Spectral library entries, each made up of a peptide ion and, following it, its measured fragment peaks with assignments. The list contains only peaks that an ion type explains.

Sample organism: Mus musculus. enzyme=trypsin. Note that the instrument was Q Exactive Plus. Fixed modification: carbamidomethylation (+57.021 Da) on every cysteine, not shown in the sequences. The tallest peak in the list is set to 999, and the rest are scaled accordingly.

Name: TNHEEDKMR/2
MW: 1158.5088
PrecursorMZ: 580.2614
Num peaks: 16
84.082 999 imm(K-NH3)
101.108 92 imm(K)
110.072 526 imm(H)
175.119 514 y_1
199.072 66 b_2-NH3
267.109 76 int. HE
335.145 81 b_3-H2O
353.156 103 b_3
434.255 342 y_3
472.717 197 y_7²⁺
482.200 70 b_4
549.281 58 y_4
571.753 85 parent-NH3²⁺
678.326 339 y_5
807.369 577 y_6
944.424 243 y_7
ID confidence: very strong

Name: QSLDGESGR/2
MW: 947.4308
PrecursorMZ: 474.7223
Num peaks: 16
84.045 211 imm(E-H2O)
86.097 999 imm(L/I)
101.072 262 a_1
173.129 177 int. SL-CO
175.119 566 y_1
198.088 274 b_2-H2O
201.123 190 int. SL
216.098 110 b_2
319.173 325 y_3
329.182 109 b_3
465.718 286 parent-H2O²⁺
505.237 727 y_5
602.252 106 y_6-H2O
620.263 570 y_6
733.350 286 y_7
820.380 138 y_8
ID confidence: very strong

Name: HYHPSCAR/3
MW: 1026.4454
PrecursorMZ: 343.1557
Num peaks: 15
110.072 736 imm(H)
136.076 75 imm(Y)
158.092 74 y_1-NH3
175.119 235 y_1
229.129 62 y_2-NH3
246.156 173 y_2
273.134 217 a_2
283.117 76 b_2-H2O
295.639 173 y_5²⁺
301.129 466 b_2
406.186 297 y_3
420.177 999 b_3-H2O
438.188 110 b_3
493.218 985 y_4
590.271 440 y_5
ID confidence: very strong

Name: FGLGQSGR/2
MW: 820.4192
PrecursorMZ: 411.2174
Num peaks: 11
86.097 999 imm(L/I)
120.081 860 imm(F)
158.092 38 y_1-NH3
175.119 128 y_1
177.102 69 a_2
205.097 128 b_2
319.171 54 y_3
447.230 47 y_4
504.252 353 y_5
617.336 104 y_6
674.357 198 y_7
ID confidence: very strong

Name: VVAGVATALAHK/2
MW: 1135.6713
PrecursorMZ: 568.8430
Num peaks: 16
84.081 210 imm(K-NH3)
86.097 479 imm(L/I)
110.071 417 imm(H)
129.102 273 y_1-H2O
130.086 101 y_1-NH3
147.113 195 y_1
171.149 999 a_2
199.144 595 b_2
228.133 131 int. VAG
284.172 188 y_2
327.202 215 b_4
355.207 129 y_3
640.375 160 y_6
711.410 424 y_7
867.503 247 y_9
938.539 647 y_10
ID confidence: very strong